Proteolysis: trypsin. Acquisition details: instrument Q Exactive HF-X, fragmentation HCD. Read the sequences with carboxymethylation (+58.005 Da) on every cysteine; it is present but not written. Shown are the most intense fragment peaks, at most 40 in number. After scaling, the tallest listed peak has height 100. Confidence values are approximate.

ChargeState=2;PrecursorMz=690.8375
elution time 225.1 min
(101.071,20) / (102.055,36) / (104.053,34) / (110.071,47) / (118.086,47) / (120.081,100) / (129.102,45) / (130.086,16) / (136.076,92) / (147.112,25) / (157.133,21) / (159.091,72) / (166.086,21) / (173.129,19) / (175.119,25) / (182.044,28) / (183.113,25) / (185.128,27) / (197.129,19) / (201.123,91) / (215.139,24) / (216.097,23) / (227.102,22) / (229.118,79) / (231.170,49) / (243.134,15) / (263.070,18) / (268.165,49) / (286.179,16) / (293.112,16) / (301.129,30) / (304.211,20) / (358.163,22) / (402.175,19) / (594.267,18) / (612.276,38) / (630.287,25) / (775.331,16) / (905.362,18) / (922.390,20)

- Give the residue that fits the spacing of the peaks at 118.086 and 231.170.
  The observed gap, 113.084, agrees with the residue mass of leucine or isoleucine (L/I), 113.084.

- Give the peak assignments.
  136.076 is immonium Y, 201.123 is a2, 229.118 is b2, 159.091 is immonium W, 231.170 is y2, 118.086 is y1, 612.276 is b5-H2O, 102.055 is a1, 301.129 is internal WN, 630.287 is b5, 215.139 is internal EL-CO, 216.097 is internal NT, 358.163 is internal ELD, 922.390 is b7, 402.175 is internal WNT, 905.362 is b7-NH3, 293.112 is internal YE, 243.134 is internal EL

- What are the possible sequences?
  * EVWNTYELDLV | 0.99

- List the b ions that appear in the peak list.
  b2, b5 and b7.

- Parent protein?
  Cytoplasmic dynein 1 heavy chain 1 (Dync1h1, Q9JHU4, Mus musculus), residues 1466 to 1476; the same sequence is also encoded elsewhere (other genes: 1).